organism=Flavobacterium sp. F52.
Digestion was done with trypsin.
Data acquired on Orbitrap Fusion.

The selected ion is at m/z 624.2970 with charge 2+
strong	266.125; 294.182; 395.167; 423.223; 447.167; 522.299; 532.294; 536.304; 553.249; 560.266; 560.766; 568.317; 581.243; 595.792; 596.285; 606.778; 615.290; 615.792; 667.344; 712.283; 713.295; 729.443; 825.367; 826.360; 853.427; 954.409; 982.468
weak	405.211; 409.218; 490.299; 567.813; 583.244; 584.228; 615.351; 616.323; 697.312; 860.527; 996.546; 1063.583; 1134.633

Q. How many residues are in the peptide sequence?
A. 10 residues in total.

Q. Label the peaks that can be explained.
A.
294.182 → y2+ +FK
423.223 → y3+ +E
536.304 → y4+ +I
667.344 → y5+ +M
853.427 → y6+ +W
982.468 → y7+ +E
560.266 → y8++ +H
595.792 → y9++ +A
266.125 → b3+ +GAH
395.167 → b4+ +E
581.243 → b5+ +W
712.283 → b6+ +M
825.367 → b7+ +I
954.409 → b8+ +E
405.211 → y3-H2O+
553.249 → a5+
615.290 → parent-H2O++
615.792 → parent-NH3++
447.167 → internal-EWM
584.228 → internal-HEWM
560.766 → y8++ 13C

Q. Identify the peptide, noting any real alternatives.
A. GAHEWMIEFK [0.99]

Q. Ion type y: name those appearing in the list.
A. y2, y3, y4, y5, y6, y7, y8 and y9.

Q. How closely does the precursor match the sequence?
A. The error is -0.8 ppm, given a calculated m/z of 624.2975.

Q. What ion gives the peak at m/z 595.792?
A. The ion at m/z 595.792 is y9++, corresponding to the last 9 residues (AHEWMIEFK), charge 2+.